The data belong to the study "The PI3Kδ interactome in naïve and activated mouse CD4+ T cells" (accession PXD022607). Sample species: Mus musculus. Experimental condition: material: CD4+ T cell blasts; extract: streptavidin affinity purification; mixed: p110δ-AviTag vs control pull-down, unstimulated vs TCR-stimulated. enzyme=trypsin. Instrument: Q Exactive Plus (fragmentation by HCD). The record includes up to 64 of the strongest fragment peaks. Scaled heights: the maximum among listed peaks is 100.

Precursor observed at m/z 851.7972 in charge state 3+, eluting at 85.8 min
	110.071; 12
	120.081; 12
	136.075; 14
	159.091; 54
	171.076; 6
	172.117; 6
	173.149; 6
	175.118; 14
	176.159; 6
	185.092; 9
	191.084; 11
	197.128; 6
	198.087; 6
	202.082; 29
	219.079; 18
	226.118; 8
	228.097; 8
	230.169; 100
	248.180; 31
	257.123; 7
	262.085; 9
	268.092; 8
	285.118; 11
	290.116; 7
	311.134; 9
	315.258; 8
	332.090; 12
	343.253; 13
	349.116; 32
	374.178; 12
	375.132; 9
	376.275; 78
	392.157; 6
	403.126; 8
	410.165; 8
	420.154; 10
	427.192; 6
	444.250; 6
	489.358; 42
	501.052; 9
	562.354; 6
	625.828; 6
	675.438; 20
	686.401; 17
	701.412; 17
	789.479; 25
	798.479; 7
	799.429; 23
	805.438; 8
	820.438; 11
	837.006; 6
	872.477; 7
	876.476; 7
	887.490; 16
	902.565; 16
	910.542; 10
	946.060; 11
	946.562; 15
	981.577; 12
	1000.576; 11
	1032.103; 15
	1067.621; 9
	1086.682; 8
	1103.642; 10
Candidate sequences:
  SNM(+15.99)AATAAFNK(+229.16)DALLNWLK(+229.16)	secure, 99%
Formula: C109[13C]8H187N27[15N]2O32S
Share of listed intensity explained: 62%
Bond coverage: 14 of 18
Neutral mass: 2552.370 Da
Order not fixed by the main ion series: S1-N2, N10-D12, A13-L14
Annotated peaks:
120.081,F immonium
159.091,W immonium
191.084,int(M(+15.99)A-CO)
202.082,b2
219.079,int(M(+15.99)A)
230.169,intact tag
262.085,int(NM(+15.99))
285.118,b3-CH4SO
290.116,int(M(+15.99)AA)
332.090,b3-NH3
349.116,b3
376.275,y1
392.157,a4
403.126,b4-NH3
420.154,b4
427.192,b5-CH4SO
489.358,y2
675.438,y3
789.479,y4
837.006,y10++
902.565,y5
910.542,y11++
946.060,y12++
946.562,y12++ 13C
981.577,y13++
1032.103,y14++
1067.621,y15++
1086.682,y7